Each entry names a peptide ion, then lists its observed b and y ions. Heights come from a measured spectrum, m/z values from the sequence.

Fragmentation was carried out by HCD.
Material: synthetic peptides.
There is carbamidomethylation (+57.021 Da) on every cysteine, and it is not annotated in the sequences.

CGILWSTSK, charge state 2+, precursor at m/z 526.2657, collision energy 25
147.113 <5> y1
218.059 <38> b2
234.145 <8> y2
331.143 <74> b3
335.193 <8> y3
361.198 <3> y6^2
417.740 <3> y7^2
422.225 <34> y4
444.228 <13> b4
608.304 <64> y5
630.307 <5> b5
721.388 <100> y6
834.472 <30> y7
891.493 <18> y8

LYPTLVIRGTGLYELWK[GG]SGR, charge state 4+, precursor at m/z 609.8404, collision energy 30
159.090 <27> W immonium
175.119 <6> y1
232.140 <13> y2
277.155 <35> b2
281.159 <3> y4^2
319.172 <53> y3
374.198 <31> y5^2
430.741 <17> y6^2
495.262 <7> y7^2
561.310 <68> y4
576.793 <5> y8^2
586.345 <21> b11^2
617.008 <5> y15^3
633.336 <4> y9^2
654.702 <4> y16^3
688.385 <14> y17^3
720.736 <100> y18^3
747.390 <87> y5
775.090 <9> y19^3
818.931 <7> y13^2
860.474 <35> y6
875.473 <18> y14^2
925.008 <28> y15^2
981.550 <56> y16^2
989.516 <20> y7
1032.073 <38> y17^2
1152.580 <7> y8
1171.683 <8> b11

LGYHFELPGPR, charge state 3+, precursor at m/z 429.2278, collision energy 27
171.113 <3> b2
175.119 <3> y1
213.627 <42> y4^2
272.172 <5> y2
329.193 <21> y3
374.177 <5> b6^2
426.246 <100> y4
430.719 <1> b7^2
471.235 <4> b4
476.754 <21> y8^2
539.330 <8> y5
558.285 <5> y9^2
586.796 <30> y10^2
618.303 <4> b5
668.373 <8> y6
747.346 <38> b6
815.441 <18> y7
860.430 <7> b7
952.500 <2> y8

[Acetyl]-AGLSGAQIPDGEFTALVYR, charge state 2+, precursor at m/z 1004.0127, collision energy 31
171.076 <1> b2
175.119 <5> y1
284.160 <36> b3
338.182 <11> y2
371.193 <20> b4
428.214 <22> b5
437.251 <8> y3
499.251 <40> b6
550.335 <4> y4
621.372 <2> y5
634.320 <3> y11^2
690.862 <1> y12^2
740.394 <13> b8
869.488 <5> y7
1055.552 <15> y9
1170.579 <1> y10
1267.632 <100> y11
1380.716 <10> y12
1508.774 <4> y13
1636.833 <1> y15

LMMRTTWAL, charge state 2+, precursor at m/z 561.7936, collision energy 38
132.102 <100> y1
203.139 <47> y2
245.132 <17> b2
376.172 <3> b3
532.273 <18> b4
633.321 <11> b5
734.369 <57> b6
878.455 <79> y7
920.448 <57> b7
991.485 <30> b8
1009.496 <41> y8

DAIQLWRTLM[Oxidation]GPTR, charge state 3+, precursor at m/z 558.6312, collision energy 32
175.119 <4> y1
187.071 <17> b2
300.155 <11> b3
373.219 <2> y3
428.214 <5> b4
430.241 <9> y4
474.258 <10> y8^2
541.298 <3> b5
567.298 <49> y9^2
577.276 <10> y5
623.840 <75> y10^2
687.869 <100> y11^2
690.360 <2> y6
744.411 <26> y12^2
791.408 <3> y7
984.526 <2> b8

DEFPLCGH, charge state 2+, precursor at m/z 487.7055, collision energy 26
156.077 <6> y1
213.098 <4> y2
245.077 <65> b2
292.136 <20> y5^2
365.671 <29> y6^2
373.129 <11> y3
392.145 <7> b3
486.213 <7> y4
583.266 <100> y5
730.334 <28> y6

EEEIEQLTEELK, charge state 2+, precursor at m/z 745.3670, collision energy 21
147.113 <19> y1
259.092 <21> b2
260.197 <13> y2
388.135 <32> b3
389.239 <14> y3
495.261 <3> y8^2
501.219 <14> b4
518.282 <24> y4
551.803 <10> y9^2
616.324 <13> y10^2
619.330 <54> y5
630.262 <11> b5
680.846 <3> y11^2
732.414 <43> y6
758.320 <8> b6
860.472 <52> y7
871.404 <8> b7
989.515 <100> y8
1101.495 <3> b9
1102.599 <27> y9
1230.537 <5> b10
1231.642 <24> y10
1343.621 <5> b11

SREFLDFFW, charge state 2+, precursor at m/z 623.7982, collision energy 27
205.097 <57> y1
352.166 <28> y2
374.685 <2> b6^2
448.219 <7> b7^2
499.234 <2> y3
520.251 <2> b4
521.753 <2> b8^2
633.336 <8> b5
748.362 <34> b6
895.431 <71> b7
1042.499 <100> b8